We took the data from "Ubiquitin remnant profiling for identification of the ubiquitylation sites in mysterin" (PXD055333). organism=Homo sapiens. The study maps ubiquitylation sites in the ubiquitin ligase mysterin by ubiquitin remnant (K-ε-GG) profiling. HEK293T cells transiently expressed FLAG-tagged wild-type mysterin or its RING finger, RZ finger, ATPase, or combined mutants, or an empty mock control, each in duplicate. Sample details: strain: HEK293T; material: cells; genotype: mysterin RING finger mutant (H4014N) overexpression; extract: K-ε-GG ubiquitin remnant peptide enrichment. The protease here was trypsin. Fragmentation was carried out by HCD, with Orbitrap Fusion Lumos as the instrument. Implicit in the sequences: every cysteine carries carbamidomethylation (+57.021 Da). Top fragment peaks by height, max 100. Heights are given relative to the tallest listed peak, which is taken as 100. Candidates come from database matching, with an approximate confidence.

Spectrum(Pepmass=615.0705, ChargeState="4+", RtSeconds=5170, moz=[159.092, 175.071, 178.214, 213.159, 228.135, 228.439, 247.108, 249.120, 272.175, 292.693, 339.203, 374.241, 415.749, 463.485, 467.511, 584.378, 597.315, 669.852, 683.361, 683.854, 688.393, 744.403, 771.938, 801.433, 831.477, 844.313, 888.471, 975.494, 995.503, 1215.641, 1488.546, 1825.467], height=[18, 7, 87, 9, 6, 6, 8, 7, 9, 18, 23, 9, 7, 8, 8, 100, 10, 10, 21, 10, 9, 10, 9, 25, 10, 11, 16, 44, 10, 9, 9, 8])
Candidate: EYIDHLK(gg)AWLVSSGCPLQVK (prob. 0.90)
Modified residues: a diglycine remnant of ubiquitin on K7; Elemental formula: C111H173N29O32S; Calculated monoisotopic mass: 2456.2522 Da; Mass error: +0.3 ppm; Cleavages seen: 6 of 19; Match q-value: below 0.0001; Protein: SURP and G-patch domain-containing protein 2 (SUGP2, Q8IX01); Taxon: Homo sapiens; Precursor neutral mass: 2456.253 Da
Assigned peaks:
mz,ion
584.378,y(5)
975.494,y(9)
801.433,y(7)
339.203,int(PLQ)
159.092,immonium W
292.693,y(5)(2+)
888.471,y(8)
744.403,y(6)
995.503,b(7)-18
374.241,y(3)
213.159,int(LV)
175.071,int(SS)
228.135,int(QV)